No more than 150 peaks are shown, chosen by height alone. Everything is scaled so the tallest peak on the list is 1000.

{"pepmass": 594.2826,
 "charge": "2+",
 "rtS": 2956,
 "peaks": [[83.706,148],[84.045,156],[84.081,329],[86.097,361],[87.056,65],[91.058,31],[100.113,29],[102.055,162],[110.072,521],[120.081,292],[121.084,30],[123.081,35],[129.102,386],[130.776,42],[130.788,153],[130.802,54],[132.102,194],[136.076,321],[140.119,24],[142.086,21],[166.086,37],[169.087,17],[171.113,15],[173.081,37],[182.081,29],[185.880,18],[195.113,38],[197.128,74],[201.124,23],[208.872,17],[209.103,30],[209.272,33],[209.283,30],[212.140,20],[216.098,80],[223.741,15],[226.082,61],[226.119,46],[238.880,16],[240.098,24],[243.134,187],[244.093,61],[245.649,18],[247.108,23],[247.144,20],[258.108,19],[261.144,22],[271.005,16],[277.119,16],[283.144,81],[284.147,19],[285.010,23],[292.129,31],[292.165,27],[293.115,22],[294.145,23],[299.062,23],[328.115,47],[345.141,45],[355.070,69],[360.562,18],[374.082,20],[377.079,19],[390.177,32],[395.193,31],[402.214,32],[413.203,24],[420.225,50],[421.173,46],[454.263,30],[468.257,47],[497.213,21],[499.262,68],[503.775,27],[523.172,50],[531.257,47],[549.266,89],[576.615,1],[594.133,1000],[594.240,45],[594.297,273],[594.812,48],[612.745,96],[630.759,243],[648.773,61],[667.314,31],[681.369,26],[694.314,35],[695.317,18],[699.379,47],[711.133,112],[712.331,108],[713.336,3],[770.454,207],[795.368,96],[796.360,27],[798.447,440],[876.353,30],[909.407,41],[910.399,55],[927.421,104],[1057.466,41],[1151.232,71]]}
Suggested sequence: KYQEYTNEL, probability 99%
Formula: C53H78N12O19
Monoisotopic mass: 1186.5506 Da
Precursor mass error: +0.0 ppm
Intensity explained: 30%
Precursor neutral mass: 1186.551 Da
Peak annotations: 86.10 = Imm-L/I, 84.08 = Imm-K-NH3, 136.08 = Imm-Y, 132.10 = y1, 243.13 = y2-H2O, 102.06 = Imm-E, 84.05 = Imm-E-H2O, 712.33 = b5, 927.42 = b7, 795.37 = b6-H2O, 549.27 = b4, 87.06 = Imm-N, 910.40 = b7-NH3, 420.23 = b3, 531.26 = b4-H2O, 421.17 = internal YQE, 345.14 = internal TNE, 909.41 = b7-H2O, 694.31 = b5-H2O, 402.21 = b3-H2O, 292.17 = b2, 796.36 = b6-NH3, 261.14 = y2, 695.32 = b5-H2O isotope, 713.34 = b5 isotope

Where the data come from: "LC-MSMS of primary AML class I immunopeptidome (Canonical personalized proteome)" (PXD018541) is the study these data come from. Material from Homo sapiens was analysed. The sample: material: leukemic blasts; clinical group: acute myeloid leukemia; extract: MHC class I peptides. The experiment did not involve protease digestion of the sample. The peptides were measured on Q Exactive HF.